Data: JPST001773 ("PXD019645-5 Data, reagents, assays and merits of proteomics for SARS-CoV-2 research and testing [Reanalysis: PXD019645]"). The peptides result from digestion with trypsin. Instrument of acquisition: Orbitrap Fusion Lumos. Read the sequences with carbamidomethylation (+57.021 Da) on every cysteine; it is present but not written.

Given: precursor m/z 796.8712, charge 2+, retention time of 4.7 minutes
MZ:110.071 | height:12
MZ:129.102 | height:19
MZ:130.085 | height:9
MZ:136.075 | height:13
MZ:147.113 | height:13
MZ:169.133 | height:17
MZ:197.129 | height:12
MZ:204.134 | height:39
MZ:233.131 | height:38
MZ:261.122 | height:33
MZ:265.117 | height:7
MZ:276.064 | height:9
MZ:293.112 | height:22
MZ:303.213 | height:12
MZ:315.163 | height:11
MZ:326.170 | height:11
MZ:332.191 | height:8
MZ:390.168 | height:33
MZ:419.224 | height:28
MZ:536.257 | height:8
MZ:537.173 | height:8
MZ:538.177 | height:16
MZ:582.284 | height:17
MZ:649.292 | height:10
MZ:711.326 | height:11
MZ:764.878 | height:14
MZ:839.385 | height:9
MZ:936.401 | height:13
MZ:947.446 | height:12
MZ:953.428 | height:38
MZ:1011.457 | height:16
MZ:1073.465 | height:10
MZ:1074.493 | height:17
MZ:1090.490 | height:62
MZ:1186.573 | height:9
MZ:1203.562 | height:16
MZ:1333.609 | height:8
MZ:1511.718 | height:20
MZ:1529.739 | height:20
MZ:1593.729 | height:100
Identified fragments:
147.113: y1 +K
204.134: y2 +G
332.191: y3 +Q
419.224: y4 +S
582.284: y5 +Y
711.326: y6 +E
839.385: y7 +Q
953.428: y8 +N
1090.490: y9 +H
1203.562: y10 +L
261.122: b2 +M[Oxidation]I
390.168: b3 +E
1011.457: b8
129.102: y1-H2O
130.085: y1-NH3
315.163: y3-NH3
936.401: y8-NH3
1073.465: y9-NH3
197.129: b2-CH4SO
326.170: b3-CH4SO
233.131: a2
265.117: internal-EY-CO
293.112: internal-EY
110.071: H immonium
136.075: Y immonium
Putative IDs:
  M[Oxidation]IELHNQEYSQGK (confidence 0.99)
Mass error: -1.4 ppm
Matched intensity: 64%
Bond coverage: 11 of 12
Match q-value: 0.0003
Observed mass: 1591.728 Da
Order taken from the database: M1-I2